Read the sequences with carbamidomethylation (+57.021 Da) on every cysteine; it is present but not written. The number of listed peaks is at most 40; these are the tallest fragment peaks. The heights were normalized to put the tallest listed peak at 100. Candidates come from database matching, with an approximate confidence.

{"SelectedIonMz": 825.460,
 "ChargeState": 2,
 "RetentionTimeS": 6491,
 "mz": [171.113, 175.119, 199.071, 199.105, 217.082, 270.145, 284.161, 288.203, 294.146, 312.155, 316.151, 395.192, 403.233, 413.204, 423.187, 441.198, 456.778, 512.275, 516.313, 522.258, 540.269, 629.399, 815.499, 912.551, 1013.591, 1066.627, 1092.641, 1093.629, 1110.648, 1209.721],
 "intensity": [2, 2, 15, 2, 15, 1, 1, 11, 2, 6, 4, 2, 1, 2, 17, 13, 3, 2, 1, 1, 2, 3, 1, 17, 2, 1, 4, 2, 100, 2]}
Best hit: (pyro)-QLSEVPTPSVILDLR - high, 99%
Modifications: cyclisation to pyroglutamate on the N-terminus
Theoretical neutral mass: 1648.9036 Da
Share of listed intensity explained: 96%
Backbone bonds with an ion: 11 of 14
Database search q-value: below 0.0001
From protein: D-serine dehydratase-like domain-containing protein (SMACR_05804, A0A8S8ZMR6)
Position in protein: 29-43
Organism: Sordaria macrospora
Neutral mass: 1648.905 Da
Residues whose order the peaks leave open: Q1-S3, S9-V10
Fragment annotation:
mz,ion
175.119,y1
199.071,internal SE-H2O
217.082,internal SE
284.161,a3
288.203,y2
294.146,b3-H2O
312.155,b3
316.151,internal SEV
403.233,y3
413.204,a4
423.187,b4-H2O
441.198,b4
456.778,y8++
512.275,a5
516.313,y4
522.258,b5-H2O
540.269,b5
629.399,y5
815.499,y7
912.551,y8
1013.591,y9
1092.641,y10-H2O
1093.629,y10-NH3
1110.648,y10
1209.721,y11

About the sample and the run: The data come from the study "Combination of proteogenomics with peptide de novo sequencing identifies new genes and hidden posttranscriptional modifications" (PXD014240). Sample organism: Sordaria macrospora. Recorded for this sample: strain: R19027 (wild type); genotype: wild type; genome: PRJNA391581; material: mycelium; time: 7 days; medium: BMM liquid medium; method: trypsin digestion, pH 8. Proteins were proteolysed with trypsin.